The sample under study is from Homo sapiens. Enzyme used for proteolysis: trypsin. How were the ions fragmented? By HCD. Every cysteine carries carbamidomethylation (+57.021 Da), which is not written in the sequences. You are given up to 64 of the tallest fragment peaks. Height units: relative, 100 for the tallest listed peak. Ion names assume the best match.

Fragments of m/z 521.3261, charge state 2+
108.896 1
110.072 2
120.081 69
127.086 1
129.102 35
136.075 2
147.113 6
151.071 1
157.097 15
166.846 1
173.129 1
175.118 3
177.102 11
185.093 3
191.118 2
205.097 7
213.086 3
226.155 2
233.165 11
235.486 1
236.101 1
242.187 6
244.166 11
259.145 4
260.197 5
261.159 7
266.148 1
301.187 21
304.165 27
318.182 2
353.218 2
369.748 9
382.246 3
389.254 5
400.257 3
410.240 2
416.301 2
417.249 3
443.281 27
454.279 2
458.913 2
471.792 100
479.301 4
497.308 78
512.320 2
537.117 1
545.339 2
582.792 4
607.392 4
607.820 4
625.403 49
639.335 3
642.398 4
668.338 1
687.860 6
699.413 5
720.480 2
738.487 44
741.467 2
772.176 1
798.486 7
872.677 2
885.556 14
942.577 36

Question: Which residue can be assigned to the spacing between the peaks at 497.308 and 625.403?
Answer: The observed gap, 128.095, agrees with the residue mass of lysine (K), 128.095.

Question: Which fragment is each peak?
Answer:
147.113 → y1 +K
244.166 → y2 +P
301.187 → y3 +G
400.257 → y4 +V
497.308 → y5 +P
625.403 → y6 +K
738.487 → y7 +L
369.748 → y7++
885.556 → y8 +F
443.281 → y8++
942.577 → y9 +G
471.792 → y9++
157.097 → b2 +VG
304.165 → b3 +F
417.249 → b4 +L
545.339 → b5 +K
642.398 → b6 +P
741.467 → b7 +V
798.486 → b8 +G
226.155 → y2-H2O
382.246 → y4-H2O
129.102 → a2
389.254 → a4
512.320 → precursor-H2O++
177.102 → GF-CO internal
205.097 → GF internal
233.165 → FL-CO internal
242.187 → LK internal
261.159 → FL internal
318.182 → GFL internal
120.081 → F immonium

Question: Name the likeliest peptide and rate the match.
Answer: VGFLKPVGPK
Chance of being right: 99%

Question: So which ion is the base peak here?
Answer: The identity of the m/z 471.792 peak is y9++: the last 9 residues (GFLKPVGPK), charge 2+.